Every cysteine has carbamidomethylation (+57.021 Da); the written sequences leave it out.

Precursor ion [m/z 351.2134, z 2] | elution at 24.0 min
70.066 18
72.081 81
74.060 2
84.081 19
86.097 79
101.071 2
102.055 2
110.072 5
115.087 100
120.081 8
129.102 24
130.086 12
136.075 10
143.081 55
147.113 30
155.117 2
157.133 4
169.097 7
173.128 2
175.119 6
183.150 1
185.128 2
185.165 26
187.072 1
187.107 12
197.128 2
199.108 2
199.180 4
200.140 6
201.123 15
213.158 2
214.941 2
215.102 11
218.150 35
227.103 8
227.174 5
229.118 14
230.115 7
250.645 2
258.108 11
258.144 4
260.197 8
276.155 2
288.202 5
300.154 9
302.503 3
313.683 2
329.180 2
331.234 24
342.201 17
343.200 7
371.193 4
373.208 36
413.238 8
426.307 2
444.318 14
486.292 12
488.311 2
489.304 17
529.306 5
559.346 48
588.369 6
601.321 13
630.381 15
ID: AADILAK, 99%
Molecular formula: C31H56N8O10; Calculated mass: 700.4119 Da; Error: +0.4 ppm; Share of listed intensity explained: 63%; Protein: transketolase (100115215, A0A7M7G1J0); Protein positions: 523-529; Organism: Nasonia vitripennis; Residues whose order the peaks leave open: none
Fragment matches: 84.081 immonium K-NH3, 86.097 immonium L/I, 115.087 a2, 129.102 y1-H2O, 130.086 y1-NH3, 143.081 b2, 147.113 y1, 157.133 LA-CO internal, 185.128 LA internal, 187.072 AD internal, 199.180 IL-CO internal, 200.140 y2-H2O, 201.123 y2-NH3, 218.150 y2, 227.174 IL internal, 229.118 DI internal, 230.115 a3, 258.108 b3, 300.154 ADI internal, 331.234 y3, 342.201 DIL internal, 343.200 a4, 371.193 b4, 413.238 ADIL internal, 426.307 y4-H2O, 444.318 y4, 559.346 y5, 630.381 y6

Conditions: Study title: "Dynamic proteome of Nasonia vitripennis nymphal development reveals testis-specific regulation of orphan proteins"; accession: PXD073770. The material is from Nasonia vitripennis. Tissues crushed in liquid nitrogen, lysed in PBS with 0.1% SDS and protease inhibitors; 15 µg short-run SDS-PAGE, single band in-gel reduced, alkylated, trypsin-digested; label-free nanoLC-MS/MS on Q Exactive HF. Digestion enzyme: trypsin. Acquisition instrument: Q Exactive HF.